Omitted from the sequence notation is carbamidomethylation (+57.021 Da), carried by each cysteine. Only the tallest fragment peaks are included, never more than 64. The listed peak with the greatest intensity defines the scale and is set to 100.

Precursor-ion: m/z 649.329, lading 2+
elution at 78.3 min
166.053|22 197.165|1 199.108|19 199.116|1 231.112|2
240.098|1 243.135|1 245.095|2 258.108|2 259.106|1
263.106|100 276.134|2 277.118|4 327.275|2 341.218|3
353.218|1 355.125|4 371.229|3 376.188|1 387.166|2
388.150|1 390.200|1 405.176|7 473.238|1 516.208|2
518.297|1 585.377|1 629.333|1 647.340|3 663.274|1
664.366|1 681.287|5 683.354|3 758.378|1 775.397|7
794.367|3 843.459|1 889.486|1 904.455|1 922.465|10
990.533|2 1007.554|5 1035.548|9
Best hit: KIEFEQFLPM[Oxidation]
Certainty: 0.95
Calculated monoisotopic mass: 1296.6424 Da; Precursor neutral mass: 1296.643 Da; Termini: one end was not made by the enzyme; Order not shown by the fragments: K1-E3
Peaks accounted for:
- 263.11: y2
- 166.05: y1
- 199.11: y2-64
- 922.47: b7
- 1035.55: b8
- 405.18: internal-FEQ
- 775.40: b6
- 1007.55: a8
- 277.12: internal-EF
- 647.34: b5
- 371.23: b3
- 258.11: internal-EQ
- 276.13: internal-QF
- 387.17: internal-FEQ-18
- 245.10: y2-18
- 353.22: b3-18
- 904.46: b7-18
- 376.19: y3
- 243.14: internal-IE
- 390.20: internal-IEF
- 240.10: internal-EQ-18
- 629.33: b5-18
- 758.38: b6-17
- 259.11: internal-EF-18
- 518.30: b4

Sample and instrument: Sample source (organism): Mus musculus. Conditions of this sample: material: soleus muscle fiber sarcoplasm, laser-microdissected; extract: tryptic digest. Enzyme used for proteolysis: trypsin. Spectra were acquired on Q Exactive.